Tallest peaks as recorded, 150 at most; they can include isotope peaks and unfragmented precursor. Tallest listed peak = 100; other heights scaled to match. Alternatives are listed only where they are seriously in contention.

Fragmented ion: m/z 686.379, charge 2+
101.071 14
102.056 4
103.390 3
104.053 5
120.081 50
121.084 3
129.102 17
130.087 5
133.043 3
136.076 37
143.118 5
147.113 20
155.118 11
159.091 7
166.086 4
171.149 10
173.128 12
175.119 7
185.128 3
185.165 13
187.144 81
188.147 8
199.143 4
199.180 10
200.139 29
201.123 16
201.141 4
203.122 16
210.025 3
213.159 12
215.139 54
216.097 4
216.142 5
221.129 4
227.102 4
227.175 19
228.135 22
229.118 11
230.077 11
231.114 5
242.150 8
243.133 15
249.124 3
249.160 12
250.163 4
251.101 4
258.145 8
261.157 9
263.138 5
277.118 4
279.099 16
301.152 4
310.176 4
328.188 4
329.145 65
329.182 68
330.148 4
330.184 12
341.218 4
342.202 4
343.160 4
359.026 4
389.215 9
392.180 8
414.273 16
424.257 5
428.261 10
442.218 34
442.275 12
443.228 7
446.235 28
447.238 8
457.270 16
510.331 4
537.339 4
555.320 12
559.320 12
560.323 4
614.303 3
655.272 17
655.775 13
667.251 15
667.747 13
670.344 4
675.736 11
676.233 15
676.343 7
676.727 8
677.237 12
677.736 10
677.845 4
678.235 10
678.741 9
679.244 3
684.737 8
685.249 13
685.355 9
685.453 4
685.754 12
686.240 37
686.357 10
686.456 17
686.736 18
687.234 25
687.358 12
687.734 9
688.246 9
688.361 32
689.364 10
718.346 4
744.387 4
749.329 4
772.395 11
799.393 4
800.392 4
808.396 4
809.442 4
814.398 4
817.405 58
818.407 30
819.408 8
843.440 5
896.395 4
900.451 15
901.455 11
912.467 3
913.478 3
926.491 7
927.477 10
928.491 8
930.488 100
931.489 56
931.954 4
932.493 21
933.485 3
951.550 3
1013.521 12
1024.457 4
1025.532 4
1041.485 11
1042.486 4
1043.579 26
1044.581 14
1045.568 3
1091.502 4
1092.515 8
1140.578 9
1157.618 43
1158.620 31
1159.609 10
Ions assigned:
- 147.113: y(1) +K
- 389.215: y(4) +GGQ
- 446.235: y(5) +G
- 559.320: y(6) +I
- 688.361: y(7) +E
- 817.405: y(8) +E
- 930.488: y(9) +L
- 1043.579: y(10) +I
- 1157.618: y(11) +N
- 215.139: b(2) +TL
- 329.182: b(3) +N
- 129.102: y(1)-18
- 130.087: y(1)-17
- 258.145: y(2)-17
- 799.393: y(8)-18
- 424.257: b(4)-18
- 537.339: b(5)-18
- 187.144: a(2)
- 228.135: internal IGG
- 341.218: internal LNI
- 101.071: imm Q
- 102.056: imm E
- 188.147: a(2) iso1
- 216.142: b(2) iso1
- 330.184: b(3) iso1
- 447.238: y(5) iso1
- 560.323: y(6) iso1
- 689.364: y(7) iso1
- 818.407: y(8) iso1
- 819.408: y(8) iso2
- 931.489: y(9) iso1
- 932.493: y(9) iso2
- 1044.581: y(10) iso1
- 1158.620: y(11) iso1
Proposed sequence: TLNILEEIGGGQK
Reliability: 99%
Monoisotopic mass: 1370.7405 Da
Intensity explained: 42%
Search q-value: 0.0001
Protein: Plastin-2 (LCP1, P13796)
Location: 503-515
Measured neutral mass: 1370.743 Da
Termini: one end was not made by the enzyme
Stretches of unproven order: T1-L2, G10-Q12

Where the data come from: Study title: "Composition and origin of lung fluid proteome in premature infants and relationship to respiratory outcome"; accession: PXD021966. In terms of species, the sample is from Homo sapiens. Experimental condition: material: tracheal aspirate; clinical group: intubated premature infant with lung injury. Peptides were produced with trypsin as the protease. How were the spectra acquired? On Q Exactive, using HCD.